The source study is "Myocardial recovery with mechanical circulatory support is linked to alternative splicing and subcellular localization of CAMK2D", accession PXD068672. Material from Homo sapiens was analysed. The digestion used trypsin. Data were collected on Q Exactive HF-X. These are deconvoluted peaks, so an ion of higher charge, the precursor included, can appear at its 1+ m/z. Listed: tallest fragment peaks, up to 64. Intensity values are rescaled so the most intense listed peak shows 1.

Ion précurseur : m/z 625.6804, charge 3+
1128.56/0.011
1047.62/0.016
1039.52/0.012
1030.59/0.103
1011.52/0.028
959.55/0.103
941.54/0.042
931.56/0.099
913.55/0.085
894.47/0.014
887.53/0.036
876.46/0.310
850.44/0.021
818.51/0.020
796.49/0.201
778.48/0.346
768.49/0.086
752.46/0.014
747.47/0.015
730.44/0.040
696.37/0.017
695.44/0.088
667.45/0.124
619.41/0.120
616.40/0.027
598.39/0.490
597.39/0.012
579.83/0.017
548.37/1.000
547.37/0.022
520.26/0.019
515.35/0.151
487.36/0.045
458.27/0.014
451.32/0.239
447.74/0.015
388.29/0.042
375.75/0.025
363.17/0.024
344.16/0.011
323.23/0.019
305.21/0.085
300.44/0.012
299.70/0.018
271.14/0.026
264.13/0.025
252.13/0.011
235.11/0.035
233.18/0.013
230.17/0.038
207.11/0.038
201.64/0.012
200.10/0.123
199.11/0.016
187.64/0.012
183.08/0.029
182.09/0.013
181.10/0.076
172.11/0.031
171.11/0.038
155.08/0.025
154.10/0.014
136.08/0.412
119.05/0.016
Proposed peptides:
  [+304.2071]-PLT[+79.9663]PTYAQAPK[+304.2071] | confident, 99%
Mods: a TMTpro tag on the N-terminus, phosphorylation on T3 and a TMTpro tag on K11 | Chemical formula: C71[13C]14H138N15[15N]4O25P | Precursor error: -0.3 ppm | Share of listed intensity explained: 74% | Protein match: Actin-binding LIM protein 1 (ABLIM1, O14639) | Position in protein: 500-510 | Organism: Homo sapiens | Stretches of unproven order: P1-L2, P4-T5
Peak labels:
1128.56/0.011 [b7]
1047.62/0.016 [unknown]
1039.52/0.012 [b6-H2O]
1030.59/0.103 [b7-H3PO4]
1011.52/0.028 [unknown]
959.55/0.103 [b6-H3PO4]
941.54/0.042 [unknown]
931.56/0.099 [unknown]
913.55/0.085 [unknown]
894.47/0.014 [b5]
887.53/0.036 [unknown]
876.46/0.310 [b5-H2O]
850.44/0.021 [unknown]
818.51/0.020 [y5]
796.49/0.201 [b5-H3PO4]
778.48/0.346 [unknown]
768.49/0.086 [unknown]
752.46/0.014 [unknown]
747.47/0.015 [y4]
730.44/0.040 [y4-NH3]
696.37/0.017 [b3]
695.44/0.088 [b4-H3PO4]
667.45/0.124 [unknown]
619.41/0.120 [y3]
616.40/0.027 [unknown]
598.39/0.490 [b3-H3PO4]
597.39/0.012 [unknown]
579.83/0.017 [unknown]
548.37/1.000 [y2]
547.37/0.022 [unknown]
520.26/0.019 [unknown]
515.35/0.151 [b2]
487.36/0.045 [a2]
458.27/0.014 [unknown]
451.32/0.239 [y1]
447.74/0.015 [unknown]
388.29/0.042 [unknown]
375.75/0.025 [unknown]
363.17/0.024 [int YAQ]
344.16/0.011 [unknown]
323.23/0.019 [unknown]
305.21/0.085 [whole tag]
300.44/0.012 [unknown]
299.70/0.018 [unknown]
271.14/0.026 [int AQA]
264.13/0.025 [unknown]
252.13/0.011 [unknown]
235.11/0.035 [int YA]
233.18/0.013 [unknown]
230.17/0.038 [unknown]
207.11/0.038 [int YA-CO]
201.64/0.012 [unknown]
200.10/0.123 [int AQ]
199.11/0.016 [int PT]
187.64/0.012 [unknown]
183.08/0.029 [unknown]
182.09/0.013 [unknown]
181.10/0.076 [int PT-H2O]
172.11/0.031 [int AQ-CO]
171.11/0.038 [int PT-CO]
155.08/0.025 [unknown]
154.10/0.014 [unknown]
136.08/0.412 [imm Y]
119.05/0.016 [unknown]